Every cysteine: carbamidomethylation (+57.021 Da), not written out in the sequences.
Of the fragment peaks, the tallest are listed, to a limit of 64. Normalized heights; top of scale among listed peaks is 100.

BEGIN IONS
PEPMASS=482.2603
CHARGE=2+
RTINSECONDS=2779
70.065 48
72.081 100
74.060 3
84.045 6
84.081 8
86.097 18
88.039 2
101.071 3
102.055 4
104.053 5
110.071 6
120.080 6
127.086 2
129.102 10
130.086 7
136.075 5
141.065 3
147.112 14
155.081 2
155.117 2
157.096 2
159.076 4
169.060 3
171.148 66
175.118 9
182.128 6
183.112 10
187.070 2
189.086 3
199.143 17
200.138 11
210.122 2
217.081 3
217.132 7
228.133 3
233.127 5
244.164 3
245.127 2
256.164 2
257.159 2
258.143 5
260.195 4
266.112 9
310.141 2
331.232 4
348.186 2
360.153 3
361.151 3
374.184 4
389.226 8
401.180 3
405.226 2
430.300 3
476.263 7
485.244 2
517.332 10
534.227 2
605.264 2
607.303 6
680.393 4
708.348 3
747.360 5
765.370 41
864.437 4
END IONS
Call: VVGTMAMVR
Estimated probability: 0.99
Mods: none | Molecular formula: C40H74N12O11S2 | Calculated mass: 962.5041 Da | Matched intensity: 55% | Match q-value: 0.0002 | Species: Sparus aurata | Observed mass: 962.506 Da
Peak assignments:
- 175.12: y1
- 405.23: y3
- 476.26: y4
- 607.30: y5
- 708.35: y6
- 765.37: y7
- 864.44: y8
- 199.14: b2
- 256.16: b3
- 257.16: y2-NH3
- 747.36: y7-H2O
- 374.18: y7-H2O²⁺
- 171.15: a2
- 129.10: VG-CO internal
- 141.07: GT-H2O internal
- 157.10: VG internal
- 159.08: GT internal
- 258.14: VGT internal
- 361.15: GTMA internal
- 72.08: imm(V)
- 74.06: imm(T)
- 104.05: imm(M)

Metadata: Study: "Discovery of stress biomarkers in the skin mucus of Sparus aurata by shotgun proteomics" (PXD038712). This one is from Sparus aurata. The protease used was trypsin. MS/MS acquired on Q Exactive.